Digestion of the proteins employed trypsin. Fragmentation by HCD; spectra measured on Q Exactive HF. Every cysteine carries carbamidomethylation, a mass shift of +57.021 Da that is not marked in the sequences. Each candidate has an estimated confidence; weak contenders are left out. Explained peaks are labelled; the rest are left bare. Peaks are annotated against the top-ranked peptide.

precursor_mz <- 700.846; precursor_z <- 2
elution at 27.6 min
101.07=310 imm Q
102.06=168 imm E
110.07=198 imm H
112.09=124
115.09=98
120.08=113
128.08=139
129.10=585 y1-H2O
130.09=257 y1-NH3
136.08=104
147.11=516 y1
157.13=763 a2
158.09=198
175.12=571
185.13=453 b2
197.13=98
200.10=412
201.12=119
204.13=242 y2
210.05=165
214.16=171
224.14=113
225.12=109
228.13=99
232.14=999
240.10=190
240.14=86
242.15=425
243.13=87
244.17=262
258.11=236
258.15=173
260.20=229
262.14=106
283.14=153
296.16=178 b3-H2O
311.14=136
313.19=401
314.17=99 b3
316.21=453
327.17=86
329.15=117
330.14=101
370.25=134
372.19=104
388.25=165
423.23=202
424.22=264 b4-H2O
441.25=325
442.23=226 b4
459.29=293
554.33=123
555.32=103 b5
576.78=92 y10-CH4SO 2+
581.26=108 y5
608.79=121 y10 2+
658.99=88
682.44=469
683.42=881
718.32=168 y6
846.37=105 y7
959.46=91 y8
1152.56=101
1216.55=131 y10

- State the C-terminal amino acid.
  Lysine, i.e. K.

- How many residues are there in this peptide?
  12 amino acid residues.

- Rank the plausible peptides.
  AIEQIQHTM(ox)EGK
Posterior probability: 99%

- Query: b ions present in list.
  b2, b3, b4 and b5.

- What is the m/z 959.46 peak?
  The m/z 959.46 peak is y8, meaning the last 8 residues (IQHTMEGK), charge 1+.

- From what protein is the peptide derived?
  Myosin-11 (nmy-1, Q20641, Caenorhabditis elegans), residues 1181 to 1192.